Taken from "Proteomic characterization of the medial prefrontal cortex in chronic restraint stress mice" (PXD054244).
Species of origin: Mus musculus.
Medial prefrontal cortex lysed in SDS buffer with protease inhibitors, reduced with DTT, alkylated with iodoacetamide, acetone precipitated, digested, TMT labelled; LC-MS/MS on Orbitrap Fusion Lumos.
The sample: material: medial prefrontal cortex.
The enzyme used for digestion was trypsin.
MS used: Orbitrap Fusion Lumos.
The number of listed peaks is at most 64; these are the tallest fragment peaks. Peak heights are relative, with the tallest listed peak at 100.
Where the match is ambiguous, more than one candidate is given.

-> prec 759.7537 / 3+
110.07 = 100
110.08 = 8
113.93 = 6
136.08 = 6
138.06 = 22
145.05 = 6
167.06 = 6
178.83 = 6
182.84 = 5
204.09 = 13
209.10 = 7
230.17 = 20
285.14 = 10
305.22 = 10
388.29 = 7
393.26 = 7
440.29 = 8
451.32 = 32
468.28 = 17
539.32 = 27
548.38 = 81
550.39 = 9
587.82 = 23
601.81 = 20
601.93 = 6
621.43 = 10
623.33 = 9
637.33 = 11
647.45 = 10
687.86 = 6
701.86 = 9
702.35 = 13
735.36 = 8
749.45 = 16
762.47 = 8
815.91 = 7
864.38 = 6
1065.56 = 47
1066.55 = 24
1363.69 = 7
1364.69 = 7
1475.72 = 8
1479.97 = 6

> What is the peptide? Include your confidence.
{"[TMTpro]-YAPISGGDHAEIDVPK[TMTpro]": "secure, 99%"}

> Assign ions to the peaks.
451.32 y1
548.38 y2
647.45 y3
762.47 y4
468.28 b1
539.32 b2
749.45 b4
1065.56 b8
601.81 b9 2+
637.33 b10 2+
701.86 b11 2+
815.91 b13 2+
440.29 a1
209.10 int HA
110.07 Imm-H
136.08 Imm-Y
305.22 tag ion